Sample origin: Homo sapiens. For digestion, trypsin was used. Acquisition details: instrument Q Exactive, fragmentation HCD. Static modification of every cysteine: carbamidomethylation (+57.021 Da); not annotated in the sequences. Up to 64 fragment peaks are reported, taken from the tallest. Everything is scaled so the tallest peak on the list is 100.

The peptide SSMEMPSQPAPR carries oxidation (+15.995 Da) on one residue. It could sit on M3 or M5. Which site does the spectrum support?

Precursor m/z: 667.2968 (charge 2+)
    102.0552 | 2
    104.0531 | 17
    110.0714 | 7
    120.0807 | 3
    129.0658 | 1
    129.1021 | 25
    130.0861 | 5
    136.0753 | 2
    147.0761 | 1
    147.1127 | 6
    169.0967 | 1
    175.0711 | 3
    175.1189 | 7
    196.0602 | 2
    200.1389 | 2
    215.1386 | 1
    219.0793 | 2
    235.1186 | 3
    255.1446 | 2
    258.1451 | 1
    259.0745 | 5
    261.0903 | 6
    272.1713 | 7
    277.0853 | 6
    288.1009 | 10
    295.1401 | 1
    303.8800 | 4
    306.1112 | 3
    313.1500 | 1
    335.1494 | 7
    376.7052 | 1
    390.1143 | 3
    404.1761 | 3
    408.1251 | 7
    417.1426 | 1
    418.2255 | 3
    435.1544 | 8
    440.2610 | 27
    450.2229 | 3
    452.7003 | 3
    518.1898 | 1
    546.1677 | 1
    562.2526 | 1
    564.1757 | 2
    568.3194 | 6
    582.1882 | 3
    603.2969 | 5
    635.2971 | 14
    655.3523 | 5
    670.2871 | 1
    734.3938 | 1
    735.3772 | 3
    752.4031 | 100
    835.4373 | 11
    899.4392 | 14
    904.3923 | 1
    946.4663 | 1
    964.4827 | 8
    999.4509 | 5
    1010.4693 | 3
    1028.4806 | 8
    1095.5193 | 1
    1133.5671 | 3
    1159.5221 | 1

The fragment evidence, b4 at 435.1544, y8 at 899.4392 and y9 at 1028.4806, agrees with M5 but not with M3. Localized to M5: SSMEM[+15.9949]PSQPAPR.

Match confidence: 99%
Labelled peaks:
- immonium E, 102.0552
- immonium M, 104.0531
- a2, 147.0761
- int. PA, 169.0967
- b2, 175.0711
- y1, 175.1189
- int. SM, 219.0793
- y2-17, 255.1446
- int. EM[+15.9949]-18, 259.0745
- int. ME, 261.0903
- y2, 272.1713
- int. EM[+15.9949], 277.0853
- b3-18, 288.1009
- int. PSQ-18, 295.1401
- b3, 306.1112
- int. PSQ, 313.1500
- y7^2, 376.7052
- int. MEM[+15.9949]-18, 390.1143
- int. MEM[+15.9949], 408.1251
- b4-18, 417.1426
- y8-64^2, 418.2255
- b4, 435.1544
- y4, 440.2610
- y8^2, 450.2229
- b5-64, 518.1898
- b5-18, 564.1757
- y5, 568.3194
- b5, 582.1882
- precursor-64^2, 635.2971
- y6, 655.3523
- y7-18, 734.3938
- y7-17, 735.3772
- y7, 752.4031
- y8-64, 835.4373
- y8, 899.4392
- y9-64, 964.4827
- y9-18, 1010.4693
- y9, 1028.4806
- y10-64, 1095.5193
- y10, 1159.5221